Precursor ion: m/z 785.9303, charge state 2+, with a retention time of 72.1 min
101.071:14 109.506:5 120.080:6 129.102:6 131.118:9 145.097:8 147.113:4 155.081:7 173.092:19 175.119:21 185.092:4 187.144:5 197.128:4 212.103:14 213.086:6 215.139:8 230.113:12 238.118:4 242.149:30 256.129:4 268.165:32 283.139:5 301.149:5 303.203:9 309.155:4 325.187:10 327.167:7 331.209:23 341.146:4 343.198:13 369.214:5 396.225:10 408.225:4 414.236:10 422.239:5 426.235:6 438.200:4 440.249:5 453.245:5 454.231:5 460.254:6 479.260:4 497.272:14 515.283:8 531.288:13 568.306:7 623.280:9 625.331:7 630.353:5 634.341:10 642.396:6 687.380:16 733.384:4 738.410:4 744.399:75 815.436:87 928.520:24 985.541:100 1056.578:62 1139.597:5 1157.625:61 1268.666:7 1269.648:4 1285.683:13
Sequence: ATLQTAGLAGGVAEGVR 0.99
PTMs: none; Elemental formula: C66H115N21O23; Monoisotopic mass: 1569.8475 Da; Explained intensity: 85%; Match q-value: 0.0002; Protein match: Uncharacterized protein (D9Q98_008985, A0A9D4TGZ0); Position in protein: 326-342; Organism: Chlorella vulgaris
What each peak is:
101.071 14 Q immonium
109.506 5 unassigned
120.080 6 unassigned
129.102 6 unassigned
131.118 9 unassigned
145.097 8 a2
147.113 4 unassigned
155.081 7 b2-H2O
173.092 19 b2
175.119 21 y1
185.092 4 unassigned
187.144 5 internal TL-CO
197.128 4 internal TL-H2O
212.103 14 internal QT-H2O
213.086 6 unassigned
215.139 8 internal TL
230.113 12 internal QT
238.118 4 unassigned
242.149 30 internal LQ
256.129 4 unassigned
268.165 32 b3-H2O
283.139 5 internal QTA-H2O
301.149 5 internal QTA
303.203 9 unassigned
309.155 4 unassigned
325.187 10 internal TLQ-H2O
327.167 7 unassigned
331.209 23 y3
341.146 4 unassigned
343.198 13 internal TLQ
369.214 5 unassigned
396.225 10 b4-H2O
408.225 4 y9(2+)
414.236 10 b4
422.239 5 unassigned
426.235 6 unassigned
438.200 4 unassigned
440.249 5 unassigned
453.245 5 unassigned
454.231 5 unassigned
460.254 6 y4
479.260 4 unassigned
497.272 14 b5-H2O
515.283 8 b5
531.288 13 y5
568.306 7 b6-H2O
623.280 9 unassigned
625.331 7 b7-H2O
630.353 5 y6
634.341 10 y14-H2O(2+)
642.396 6 unassigned
687.380 16 y7
733.384 4 unassigned
738.410 4 b8-H2O
744.399 75 y8
815.436 87 y9
928.520 24 y10
985.541 100 y11
1056.578 62 y12
1139.597 5 unassigned
1157.625 61 y13
1268.666 7 y14-NH3
1269.648 4 unassigned
1285.683 13 y14

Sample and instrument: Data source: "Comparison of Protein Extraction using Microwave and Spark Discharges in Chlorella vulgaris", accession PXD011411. The sample was prepared from Chlorella vulgaris. Sample details: material: whole cells; treatment: spark discharge; extract: pellet; time: directly processed. Proteolysis: trypsin. Fragmentation was carried out by HCD, with Q Exactive as the instrument.